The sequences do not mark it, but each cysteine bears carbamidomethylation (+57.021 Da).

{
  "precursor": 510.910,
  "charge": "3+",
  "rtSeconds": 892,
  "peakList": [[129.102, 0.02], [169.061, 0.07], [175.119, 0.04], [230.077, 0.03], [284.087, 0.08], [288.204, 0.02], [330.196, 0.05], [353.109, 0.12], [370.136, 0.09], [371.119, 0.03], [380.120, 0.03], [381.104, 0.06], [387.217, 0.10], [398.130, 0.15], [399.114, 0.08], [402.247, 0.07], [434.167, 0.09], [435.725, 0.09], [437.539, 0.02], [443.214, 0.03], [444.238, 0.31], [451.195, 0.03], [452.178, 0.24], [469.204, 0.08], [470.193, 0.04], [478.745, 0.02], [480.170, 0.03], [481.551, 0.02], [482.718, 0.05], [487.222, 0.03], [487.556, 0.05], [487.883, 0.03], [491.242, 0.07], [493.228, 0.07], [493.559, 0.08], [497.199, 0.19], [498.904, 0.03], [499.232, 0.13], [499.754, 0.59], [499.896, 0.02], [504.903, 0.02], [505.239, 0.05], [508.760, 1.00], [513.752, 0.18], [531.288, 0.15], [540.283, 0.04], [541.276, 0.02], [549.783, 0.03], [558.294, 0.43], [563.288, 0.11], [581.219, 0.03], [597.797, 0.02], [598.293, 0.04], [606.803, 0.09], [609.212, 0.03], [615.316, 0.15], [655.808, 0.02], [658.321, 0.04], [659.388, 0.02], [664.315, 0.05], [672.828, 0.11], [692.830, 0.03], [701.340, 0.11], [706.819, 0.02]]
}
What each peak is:
m/z 175.12: y1
m/z 288.20: y2
m/z 402.25: y3
m/z 531.29: y4
m/z 659.39: y5
m/z 330.20: y5^2+
m/z 387.22: y6^2+
m/z 444.24: y7^2+
m/z 508.76: y8^2+
m/z 558.29: y9^2+
m/z 615.32: y10^2+
m/z 672.83: y11^2+
m/z 701.34: y12^2+
m/z 435.73: y7-NH3^2+
m/z 499.75: y8-H2O^2+
m/z 549.78: y9-NH3^2+
m/z 606.80: y10-NH3^2+
m/z 664.32: y11-NH3^2+
m/z 692.83: y12-NH3^2+
m/z 169.06: b2-H2O
m/z 284.09: b3-H2O
m/z 398.13: b4-H2O
m/z 399.11: b4-NH3
m/z 497.20: b5-H2O
m/z 504.90: parent-H2O^3+
m/z 505.24: parent-NH3^3+
m/z 230.08: internal DN
Call: EGDNVENNKENLR
Match confidence: very strong, 99%
Modified residues: none
Molecular formula: C60H99N21O26
Calculated monoisotopic mass: 1529.7070 Da
Bond coverage: 12 of 12
Observed mass: 1529.708 Da

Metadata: Recorded for this sample: run type: standard. Ion dissociation was performed by HCD. These are synthetic peptides, not a digest.